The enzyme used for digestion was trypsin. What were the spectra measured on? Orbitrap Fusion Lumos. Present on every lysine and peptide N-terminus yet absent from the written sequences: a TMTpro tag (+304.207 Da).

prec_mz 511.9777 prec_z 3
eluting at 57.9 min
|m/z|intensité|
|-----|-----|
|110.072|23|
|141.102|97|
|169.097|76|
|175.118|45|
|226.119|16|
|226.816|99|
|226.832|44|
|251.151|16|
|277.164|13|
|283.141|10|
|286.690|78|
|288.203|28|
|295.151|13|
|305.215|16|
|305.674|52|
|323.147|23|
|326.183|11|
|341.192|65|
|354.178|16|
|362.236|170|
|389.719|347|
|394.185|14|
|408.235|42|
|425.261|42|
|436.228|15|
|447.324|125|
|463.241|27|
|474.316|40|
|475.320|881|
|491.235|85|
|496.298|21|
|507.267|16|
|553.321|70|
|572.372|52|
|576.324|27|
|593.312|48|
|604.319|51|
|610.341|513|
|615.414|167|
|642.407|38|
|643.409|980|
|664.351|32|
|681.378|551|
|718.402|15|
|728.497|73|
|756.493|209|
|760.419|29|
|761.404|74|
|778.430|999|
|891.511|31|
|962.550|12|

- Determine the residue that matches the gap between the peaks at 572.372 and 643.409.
  Observed difference: 71.037. Matching residue: alanine (A). Residue mass: 71.037.

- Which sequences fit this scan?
  GIPALPAGGAHIR
Confidence: high, 99%

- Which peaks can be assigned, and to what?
  110.072 [imm. H], 141.102 [PA-CO internal], 169.097 [PA internal], 175.118 [y1], 226.119 [PAG internal], 251.151 [HI internal], 277.164 [y5 2+], 283.141 [PAGG internal], 288.203 [y2], 305.215 [intact tag], 305.674 [y6 2+], 323.147 [GGAH internal], 341.192 [y7 2+], 354.178 [PAGGA internal], 362.236 [b1], 389.719 [y8 2+], 408.235 [y3-NH3], 425.261 [y3], 447.324 [a2], 475.320 [b2], 491.235 [PAGGAH internal], 496.298 [y4], 553.321 [y5], 572.372 [b3], 593.312 [y6-NH3], 610.341 [y6], 615.414 [a4], 643.409 [b4], 664.351 [y7-NH3], 681.378 [y7], 728.497 [a5], 756.493 [b5], 761.404 [y8-NH3], 778.430 [y8], 891.511 [y9], 962.550 [y10]

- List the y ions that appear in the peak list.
  y1, y2, y3, y4, y5, y6, y7, y8, y9 and y10.

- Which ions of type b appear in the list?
  b1, b2, b3, b4 and b5.